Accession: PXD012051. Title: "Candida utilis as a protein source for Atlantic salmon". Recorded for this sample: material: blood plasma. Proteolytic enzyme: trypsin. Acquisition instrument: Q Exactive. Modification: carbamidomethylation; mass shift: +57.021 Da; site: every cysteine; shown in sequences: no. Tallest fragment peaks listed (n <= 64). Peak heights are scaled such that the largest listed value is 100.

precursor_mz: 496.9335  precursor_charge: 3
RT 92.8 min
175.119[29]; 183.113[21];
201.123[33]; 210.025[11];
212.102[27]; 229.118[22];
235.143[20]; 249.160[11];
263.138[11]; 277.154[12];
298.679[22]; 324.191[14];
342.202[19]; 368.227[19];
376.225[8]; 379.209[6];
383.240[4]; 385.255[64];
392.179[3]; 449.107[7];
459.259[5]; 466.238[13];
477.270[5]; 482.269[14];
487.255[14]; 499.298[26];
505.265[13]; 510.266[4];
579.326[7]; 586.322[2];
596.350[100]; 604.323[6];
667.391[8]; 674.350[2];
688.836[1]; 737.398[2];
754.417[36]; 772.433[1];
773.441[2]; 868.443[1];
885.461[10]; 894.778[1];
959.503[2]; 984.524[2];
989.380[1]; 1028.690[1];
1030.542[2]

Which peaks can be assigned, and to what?
y1 +R 175.119, y3 +PL 385.255, y4 +N 499.298, y5 +P 596.350, y5^2 298.679, y6 +A 667.391, y7 +S 754.417, y8 +M 885.461, y9 +V 984.524, b2 +EV 229.118, b3 +L 342.202, b4 +Y 505.265, y3-17 368.227, y4-17 482.269, y5-17 579.326, y7-17 737.398, b3-18 324.191, b4-18 487.255, b5-18 586.322, a2 201.123, a4 477.270, PN internal 212.102, YV-28 internal 235.143, LY-28 internal 249.160, YV internal 263.138, LY internal 277.154, VLY internal 376.225

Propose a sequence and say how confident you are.
EVLYVMSAPNPLR
Confidence: 0.99
Could also be: none found

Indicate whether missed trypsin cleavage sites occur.
None were missed.

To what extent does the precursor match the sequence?
We calculate m/z 496.9342, so the error is -1.3 ppm.